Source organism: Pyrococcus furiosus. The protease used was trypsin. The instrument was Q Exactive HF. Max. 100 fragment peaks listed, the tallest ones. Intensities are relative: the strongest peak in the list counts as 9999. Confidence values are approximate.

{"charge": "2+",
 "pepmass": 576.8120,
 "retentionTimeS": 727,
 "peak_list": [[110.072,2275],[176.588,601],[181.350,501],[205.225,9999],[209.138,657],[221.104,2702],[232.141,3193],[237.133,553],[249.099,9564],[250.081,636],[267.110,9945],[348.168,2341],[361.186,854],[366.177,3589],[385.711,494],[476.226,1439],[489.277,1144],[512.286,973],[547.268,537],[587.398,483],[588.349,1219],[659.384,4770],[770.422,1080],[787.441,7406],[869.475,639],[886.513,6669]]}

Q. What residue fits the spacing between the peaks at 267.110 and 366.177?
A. Gap: 99.067 | Match: valine (V) | Residue mass: 99.068

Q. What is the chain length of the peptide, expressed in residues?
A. Residue count: 10.

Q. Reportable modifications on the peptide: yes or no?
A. No, none to report.

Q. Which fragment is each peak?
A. {"232.141": "y2", "361.186": "y3", "489.277": "y4", "588.349": "y5", "659.384": "y6", "787.441": "y7", "886.513": "y8", "512.286": "y9^2", "267.110": "b2", "366.177": "b3", "770.422": "y7-NH3", "385.711": "y7-NH3^2", "869.475": "y8-NH3", "249.099": "b2-H2O", "348.168": "b3-H2O", "476.226": "b4-H2O", "547.268": "b5-H2O", "209.138": "int. HV-CO", "237.133": "int. HV", "110.072": "imm. H"}

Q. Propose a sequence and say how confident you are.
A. EHVQAVKEGR
Assignment confidence: 0.99

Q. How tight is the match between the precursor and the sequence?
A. Calc. m/z 576.8096, error +4.1 ppm.